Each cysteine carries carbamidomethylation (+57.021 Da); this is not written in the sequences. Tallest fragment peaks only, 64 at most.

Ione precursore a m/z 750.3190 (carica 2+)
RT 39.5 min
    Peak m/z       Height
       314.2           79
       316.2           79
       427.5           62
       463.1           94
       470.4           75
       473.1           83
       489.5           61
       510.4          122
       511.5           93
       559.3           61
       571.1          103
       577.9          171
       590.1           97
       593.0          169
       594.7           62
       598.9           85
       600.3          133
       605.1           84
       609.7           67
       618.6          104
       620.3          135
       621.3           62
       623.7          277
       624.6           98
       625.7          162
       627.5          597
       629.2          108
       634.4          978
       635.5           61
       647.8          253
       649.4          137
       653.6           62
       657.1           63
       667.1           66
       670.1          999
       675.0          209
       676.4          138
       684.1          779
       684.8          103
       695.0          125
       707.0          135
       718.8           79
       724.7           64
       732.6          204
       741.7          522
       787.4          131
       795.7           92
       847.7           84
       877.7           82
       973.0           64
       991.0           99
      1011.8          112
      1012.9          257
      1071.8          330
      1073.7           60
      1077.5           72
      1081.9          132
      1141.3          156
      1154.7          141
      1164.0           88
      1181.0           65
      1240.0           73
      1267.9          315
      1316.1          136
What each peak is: 634.4 is b11^2+, 684.1 is b12^2+, 741.7 is prec-H2O^2+, 1071.8 is y9, 1267.9 is b11, 593.0 is y10^2+, 1081.9 is b9, 795.7 is a7, 316.2 is b3
Call: SDILPHCEEDAVD 99%
Precursor error: -0.8 ppm | Share of listed intensity explained: 31% | Backbone bonds with an ion: 5 of 12 | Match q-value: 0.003 | Specificity: one end was not made by the enzyme

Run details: The sample material stems from Arabidopsis thaliana. Conditions of this sample: material: plasma membrane fraction, GFP-trap co-immunoprecipitate. Protein digestion was performed with trypsin. The instrument in this experiment was LTQ Orbitrap Elite; ions were fragmented by CID. Fragment masses are of low resolution, good to about 0.5 m/z.